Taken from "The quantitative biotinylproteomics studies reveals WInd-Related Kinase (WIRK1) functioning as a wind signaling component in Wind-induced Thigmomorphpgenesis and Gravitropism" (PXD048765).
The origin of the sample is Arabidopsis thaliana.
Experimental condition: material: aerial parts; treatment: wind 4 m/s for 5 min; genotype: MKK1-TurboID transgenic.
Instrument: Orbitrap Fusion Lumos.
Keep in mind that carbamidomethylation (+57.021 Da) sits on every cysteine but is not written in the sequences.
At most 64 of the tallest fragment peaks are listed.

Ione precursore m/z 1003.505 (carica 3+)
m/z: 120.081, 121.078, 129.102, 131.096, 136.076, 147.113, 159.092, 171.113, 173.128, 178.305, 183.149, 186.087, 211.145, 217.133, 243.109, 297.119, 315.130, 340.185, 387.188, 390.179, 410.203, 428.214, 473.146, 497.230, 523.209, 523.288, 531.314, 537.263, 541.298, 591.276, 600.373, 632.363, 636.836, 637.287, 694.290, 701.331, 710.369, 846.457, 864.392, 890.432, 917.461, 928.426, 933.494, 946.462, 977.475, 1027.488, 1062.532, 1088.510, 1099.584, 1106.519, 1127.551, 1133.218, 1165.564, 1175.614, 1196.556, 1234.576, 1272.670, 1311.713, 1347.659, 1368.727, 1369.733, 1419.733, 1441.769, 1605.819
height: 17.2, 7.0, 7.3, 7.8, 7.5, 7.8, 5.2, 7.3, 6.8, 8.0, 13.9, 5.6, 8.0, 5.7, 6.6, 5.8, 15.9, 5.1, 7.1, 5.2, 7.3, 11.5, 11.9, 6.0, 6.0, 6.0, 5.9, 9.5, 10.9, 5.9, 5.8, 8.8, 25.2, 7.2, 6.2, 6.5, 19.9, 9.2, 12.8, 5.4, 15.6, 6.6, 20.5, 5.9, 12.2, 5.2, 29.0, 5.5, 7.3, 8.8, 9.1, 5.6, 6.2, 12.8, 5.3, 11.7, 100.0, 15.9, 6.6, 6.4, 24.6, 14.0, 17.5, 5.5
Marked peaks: 120.081 -> imm. F; 129.102 -> y(1)-H2O; 136.076 -> imm. Y; 147.113 -> y(1); 171.113 -> LG internal; 173.128 -> y(3)++; 183.149 -> PI-CO internal; 186.087 -> GQ internal; 211.145 -> PI internal; 243.109 -> GGQ internal; 297.119 -> b(3)-H2O; 315.130 -> b(3); 340.185 -> PIE internal; 387.188 -> VTGE internal; 390.179 -> GGQF internal; 410.203 -> b(4)-H2O; 428.214 -> b(4); 523.288 -> b(5)-H2O; 531.314 -> y(5); 541.298 -> b(5); 632.363 -> y(6); 636.836 -> y(12)++; 701.331 -> b(6); 710.369 -> y(13)++; 846.457 -> y(8); 864.392 -> b(7); 933.494 -> y(9); 977.475 -> b(8); 1062.532 -> y(10); 1088.510 -> b(9)-H2O; 1106.519 -> b(9); 1175.614 -> y(11); 1234.576 -> b(10); 1272.670 -> y(12); 1347.659 -> b(11); 1419.733 -> y(13)
Candidates:
1. EGQILCYIEQLGGQFPIESDVTGEVVK [0.99]
Modifications: only the fixed ones
Theoretical neutral mass: 3007.4849 Da
Share of listed intensity explained: 67%
Residues the ladder does not order: E1-Q3, G12-Q14, D20-V21, G23-E24